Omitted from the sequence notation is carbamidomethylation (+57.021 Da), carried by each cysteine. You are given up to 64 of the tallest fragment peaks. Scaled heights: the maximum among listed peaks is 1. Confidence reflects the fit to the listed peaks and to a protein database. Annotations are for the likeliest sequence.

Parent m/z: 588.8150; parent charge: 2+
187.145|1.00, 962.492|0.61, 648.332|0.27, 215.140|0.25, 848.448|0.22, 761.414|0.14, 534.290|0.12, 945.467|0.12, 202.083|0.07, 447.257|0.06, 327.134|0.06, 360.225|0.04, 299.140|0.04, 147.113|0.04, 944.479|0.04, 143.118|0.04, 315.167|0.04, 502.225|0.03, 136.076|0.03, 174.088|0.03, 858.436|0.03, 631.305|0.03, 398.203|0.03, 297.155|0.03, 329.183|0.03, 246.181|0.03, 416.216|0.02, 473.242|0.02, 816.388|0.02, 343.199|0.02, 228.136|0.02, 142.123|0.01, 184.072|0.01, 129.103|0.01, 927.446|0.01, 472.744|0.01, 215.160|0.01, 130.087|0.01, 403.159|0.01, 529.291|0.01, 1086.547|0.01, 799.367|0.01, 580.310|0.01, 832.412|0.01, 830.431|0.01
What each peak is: 147.113 is y1+ +K, 246.181 is y2+ +V, 360.225 is y3+ +N, 447.257 is y4+ +S, 534.290 is y5+ +S, 648.332 is y6+ +N, 761.414 is y7+ +L, 848.448 is y8+ +S, 962.492 is y9+ +N, 215.140 is b2+ +TL, 329.183 is b3+ +N, 416.216 is b4+ +S, 129.103 is y1-H2O+, 130.087 is y1-NH3+, 343.199 is y3-NH3+, 631.305 is y6-NH3+, 830.431 is y8-H2O+, 944.479 is y9-H2O+, 945.467 is y9-NH3+, 472.744 is y9-H2O++, 398.203 is b4-H2O+, 187.145 is a2+, 174.088 is int. NS-CO, 184.072 is int. NS-H2O, 202.083 is int. NS, 228.136 is int. LN, 297.155 is int. LNS-H2O, 315.167 is int. LNS, 403.159 is int. NSSN
Candidates:
* TLNSLNSSNVK | 99%
Modified residues: none; Chemical formula: C48H85N15O19; Monoisotopic mass: 1175.6146 Da; Error: +0.7 ppm; Intensity explained: 90%; Cleavages seen: 9 of 10

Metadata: The sample was prepared from Homo sapiens. Fragmentation by HCD.